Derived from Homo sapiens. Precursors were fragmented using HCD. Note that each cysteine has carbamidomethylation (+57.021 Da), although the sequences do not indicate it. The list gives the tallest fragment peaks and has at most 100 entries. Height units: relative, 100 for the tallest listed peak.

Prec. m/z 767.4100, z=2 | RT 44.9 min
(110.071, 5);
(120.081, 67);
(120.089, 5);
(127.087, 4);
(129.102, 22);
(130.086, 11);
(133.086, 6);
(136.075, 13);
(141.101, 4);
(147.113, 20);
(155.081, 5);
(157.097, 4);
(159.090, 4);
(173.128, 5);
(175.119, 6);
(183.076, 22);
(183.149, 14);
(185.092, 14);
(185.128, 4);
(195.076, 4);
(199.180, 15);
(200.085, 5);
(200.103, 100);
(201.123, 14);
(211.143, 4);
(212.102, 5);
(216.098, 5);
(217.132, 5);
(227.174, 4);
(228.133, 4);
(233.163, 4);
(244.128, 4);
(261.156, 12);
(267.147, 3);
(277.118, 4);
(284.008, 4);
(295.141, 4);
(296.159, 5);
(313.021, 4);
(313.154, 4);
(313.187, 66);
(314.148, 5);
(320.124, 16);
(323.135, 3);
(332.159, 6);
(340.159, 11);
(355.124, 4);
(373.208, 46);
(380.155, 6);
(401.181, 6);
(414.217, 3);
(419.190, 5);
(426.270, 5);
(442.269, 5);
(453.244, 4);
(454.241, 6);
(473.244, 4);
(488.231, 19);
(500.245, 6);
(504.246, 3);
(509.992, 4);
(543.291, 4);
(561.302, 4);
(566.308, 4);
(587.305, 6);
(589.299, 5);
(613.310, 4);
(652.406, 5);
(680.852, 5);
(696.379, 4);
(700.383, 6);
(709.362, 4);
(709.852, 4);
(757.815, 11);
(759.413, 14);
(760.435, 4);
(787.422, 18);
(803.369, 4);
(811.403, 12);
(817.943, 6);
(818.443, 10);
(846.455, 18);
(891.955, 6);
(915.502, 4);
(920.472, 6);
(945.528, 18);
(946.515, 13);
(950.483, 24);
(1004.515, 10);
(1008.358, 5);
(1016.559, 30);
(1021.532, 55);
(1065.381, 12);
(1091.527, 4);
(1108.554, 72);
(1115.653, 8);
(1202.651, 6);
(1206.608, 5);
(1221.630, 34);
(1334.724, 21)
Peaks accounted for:
  129.102 y1-H2O
  130.086 y1-NH3
  136.075 imm. Y
  147.113 y1
  173.128 int. IS-CO
  183.076 b2-NH3
  199.180 int. LI-CO
  200.103 b2
  201.123 int. IS
  227.174 int. LI
  296.159 b3-NH3
  313.187 b3
  373.208 y3
  426.270 b4
  442.269 int. QLIS
  488.231 y4
  587.305 y5
  700.383 y6
  787.422 y7
  950.483 y8
  1021.532 y9
  1091.527 y10-NH3
  1108.554 y10
  1221.630 y11
  1334.724 y12
Proposed peptide: AQLISAYSLVDPEK
Conf.: 0.99
Molecular formula: C69H112N16O23 | Calculated monoisotopic mass: 1532.8086 Da | Precursor mass error: -2.1 ppm | Share of listed intensity explained: 52% | Bonds covered: 11 of 13 | Source protein: Signal recognition particle subunit SRP72 (SRP72, O76094) | Neutral mass: 1532.805 Da